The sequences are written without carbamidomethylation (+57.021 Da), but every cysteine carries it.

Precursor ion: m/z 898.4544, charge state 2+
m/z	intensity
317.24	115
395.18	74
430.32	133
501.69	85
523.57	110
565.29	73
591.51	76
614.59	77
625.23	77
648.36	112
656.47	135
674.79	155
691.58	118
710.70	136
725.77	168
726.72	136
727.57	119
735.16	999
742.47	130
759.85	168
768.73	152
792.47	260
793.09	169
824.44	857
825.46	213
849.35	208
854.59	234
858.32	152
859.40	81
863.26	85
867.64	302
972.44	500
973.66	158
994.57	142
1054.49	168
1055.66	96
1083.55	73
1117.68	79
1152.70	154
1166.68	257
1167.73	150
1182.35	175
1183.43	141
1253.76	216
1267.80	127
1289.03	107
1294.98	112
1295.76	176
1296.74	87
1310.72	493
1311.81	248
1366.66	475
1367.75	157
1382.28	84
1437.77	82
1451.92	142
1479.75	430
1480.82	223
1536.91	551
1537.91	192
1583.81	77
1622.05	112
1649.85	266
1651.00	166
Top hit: VLDSAGSGDTEQIALGIK + a sodium ion in place of a proton (+21.982 Da) (site open)
Confidence: 0.90
Alternative assignments: none
From protein: Cell wall-associated protease (wprA, P54423)
Location: 529-546
Precursor neutral mass: 1794.894 Da
What each peak is:
317.24	115	y3
395.18	74	none
430.32	133	y4
501.69	85	none
523.57	110	none
565.29	73	none
591.51	76	none
614.59	77	y6
625.23	77	none
648.36	112	none
656.47	135	none
674.79	155	none
691.58	118	y14++
710.70	136	none
725.77	168	none
726.72	136	none
727.57	119	none
735.16	999	y15++
742.47	130	y7
759.85	168	none
768.73	152	none
792.47	260	y16++
793.09	169	none
824.44	857	b9
825.46	213	b9 M+1
849.35	208	none
854.59	234	y8-NH3
858.32	152	none
859.40	81	none
863.26	85	none
867.64	302	none
972.44	500	y9
973.66	158	none
994.57	142	none
1054.49	168	b11
1055.66	96	b11 M+1
1083.55	73	none
1117.68	79	none
1152.70	154	none
1166.68	257	y11
1167.73	150	y11 M+1
1182.35	175	none
1183.43	141	none
1253.76	216	y12
1267.80	127	none
1289.03	107	none
1294.98	112	none
1295.76	176	b13
1296.74	87	b13 M+1
1310.72	493	y13
1311.81	248	y13 M+1
1366.66	475	b14
1367.75	157	b14 M+1
1382.28	84	none
1437.77	82	none
1451.92	142	none
1479.75	430	b15
1480.82	223	b15 M+1
1536.91	551	b16
1537.91	192	b16 M+1
1583.81	77	y16
1622.05	112	none
1649.85	266	b17
1651.00	166	b17 M+1

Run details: The sample material stems from Bacillus subtilis subsp. subtilis str. 168. Enzyme used for proteolysis: trypsin. Data were collected on Q Exactive Plus. MS2 resolution: low (0.5 m/z tolerance).